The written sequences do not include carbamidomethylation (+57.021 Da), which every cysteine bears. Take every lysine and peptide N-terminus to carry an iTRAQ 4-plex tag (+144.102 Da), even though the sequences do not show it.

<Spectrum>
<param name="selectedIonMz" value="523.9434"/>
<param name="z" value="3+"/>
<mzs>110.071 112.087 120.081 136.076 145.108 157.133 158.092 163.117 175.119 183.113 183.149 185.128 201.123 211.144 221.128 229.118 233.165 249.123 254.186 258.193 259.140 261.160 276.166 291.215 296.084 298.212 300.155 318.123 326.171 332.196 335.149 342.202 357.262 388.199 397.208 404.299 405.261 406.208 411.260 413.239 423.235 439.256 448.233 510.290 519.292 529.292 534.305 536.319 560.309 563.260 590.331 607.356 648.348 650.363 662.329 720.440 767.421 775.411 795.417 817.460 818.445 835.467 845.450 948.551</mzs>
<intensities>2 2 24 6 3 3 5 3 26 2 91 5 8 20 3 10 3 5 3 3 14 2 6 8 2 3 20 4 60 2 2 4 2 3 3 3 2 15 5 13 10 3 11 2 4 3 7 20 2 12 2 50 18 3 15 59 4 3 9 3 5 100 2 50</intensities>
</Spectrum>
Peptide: LFENFLVDICR (0.99)
Modified residues: only the fixed ones
Theoretical neutral mass: 1568.8143 Da
Precursor error: -3.8 ppm
Protein: Inositol 1,4,5-trisphosphate-gated calcium channel ITPR1 (Itpr1, P11881)
Residues: 1449-1459
Species: Mus musculus
Measured neutral mass: 1568.808 Da
Residues the ladder does not order: none
Fragment assignments: imm. R-NH3 = 112.087, imm. F = 120.081, cleaved tag = 145.108, y1-NH3 = 158.092, y1 = 175.119, b1 = 258.193, y2-NH3 = 318.123, y2 = 335.149, b2 = 405.261, y3 = 448.233, b3 = 534.305, y4 = 563.260, b4 = 648.348, y5 = 662.329, a5 = 767.421, y6 = 775.411, b5 = 795.417

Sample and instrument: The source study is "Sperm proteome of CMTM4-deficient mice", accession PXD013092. The specimen is from Mus musculus. Conditions of this sample: material: sperm; itraq mix: Cmtm4 knockout and wild type. Digestion enzyme: trypsin. Run on Q Exactive.